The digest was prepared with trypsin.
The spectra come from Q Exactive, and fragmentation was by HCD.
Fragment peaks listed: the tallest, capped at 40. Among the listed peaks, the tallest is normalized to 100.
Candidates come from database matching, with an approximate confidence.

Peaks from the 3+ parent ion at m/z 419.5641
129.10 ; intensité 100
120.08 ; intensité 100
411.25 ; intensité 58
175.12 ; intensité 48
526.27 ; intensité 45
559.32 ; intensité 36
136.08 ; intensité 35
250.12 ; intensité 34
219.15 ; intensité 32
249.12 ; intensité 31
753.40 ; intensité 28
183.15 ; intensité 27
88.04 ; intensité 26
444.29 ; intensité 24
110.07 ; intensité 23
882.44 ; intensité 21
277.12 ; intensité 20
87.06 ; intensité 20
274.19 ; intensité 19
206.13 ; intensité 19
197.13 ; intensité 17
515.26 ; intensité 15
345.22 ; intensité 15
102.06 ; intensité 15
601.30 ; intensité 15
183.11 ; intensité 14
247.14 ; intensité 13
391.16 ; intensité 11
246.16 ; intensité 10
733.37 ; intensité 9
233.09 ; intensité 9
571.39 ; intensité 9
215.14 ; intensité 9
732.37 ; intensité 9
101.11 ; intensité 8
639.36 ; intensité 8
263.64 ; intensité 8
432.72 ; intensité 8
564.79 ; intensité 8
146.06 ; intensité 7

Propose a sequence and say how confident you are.
KIFDNIDHVR
Confidence: near certain, 99%

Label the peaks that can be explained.
87.06 [immonium N] | 88.04 [immonium D] | 101.11 [a1] | 110.07 [immonium H] | 120.08 [immonium F] | 175.12 [y1] | 206.13 [y3²⁺] | 263.64 [y4²⁺] | 274.19 [y2] | 411.25 [y3] | 526.27 [y4] | 564.79 [y9²⁺] | 601.30 [b5-NH3] | 639.36 [y5] | 753.40 [y6]

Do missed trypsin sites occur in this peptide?
The missed-cleavage count is 1, with no cut after K1.

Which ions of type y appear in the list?
y1, y2, y3, y4, y5, y6 and y9.